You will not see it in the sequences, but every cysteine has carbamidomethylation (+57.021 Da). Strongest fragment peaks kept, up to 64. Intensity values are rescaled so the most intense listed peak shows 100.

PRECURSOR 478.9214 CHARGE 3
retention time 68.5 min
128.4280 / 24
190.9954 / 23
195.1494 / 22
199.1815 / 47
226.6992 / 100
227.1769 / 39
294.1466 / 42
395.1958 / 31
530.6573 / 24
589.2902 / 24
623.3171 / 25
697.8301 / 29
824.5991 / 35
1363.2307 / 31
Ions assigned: 199.1815 a2, 227.1769 b2, 294.1466 y2, 395.1958 y3, 623.3171 y5
Peptide: LLASANLEEVTM(+15.99)K
Assignment confidence: fairly confident, 90%
Alternative assignments: none
Molecular formula: C61H107N15O22S
Monoisotopic mass: 1433.7436 Da
Error: -0.8 ppm
Share of listed intensity explained: 37%
Bonds covered: 4 of 12
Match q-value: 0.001
From protein: Protein DEK (DEK, P35659)
Residues: 332-344
Order not fixed by the main ion series: A3-E8, E9-V10, M12-K13

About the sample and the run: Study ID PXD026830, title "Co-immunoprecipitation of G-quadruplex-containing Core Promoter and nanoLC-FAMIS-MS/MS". Sample source (organism): Homo sapiens. The sample: strain: HEK293T; material: nuclear extract; extract: pull-down with biotinylated G4-containing core promoter DNA; treatment: TMPyP4; dose: 20 µM. The protease used was trypsin. Note that the data were acquired on Orbitrap Exploris 480 with HCD fragmentation.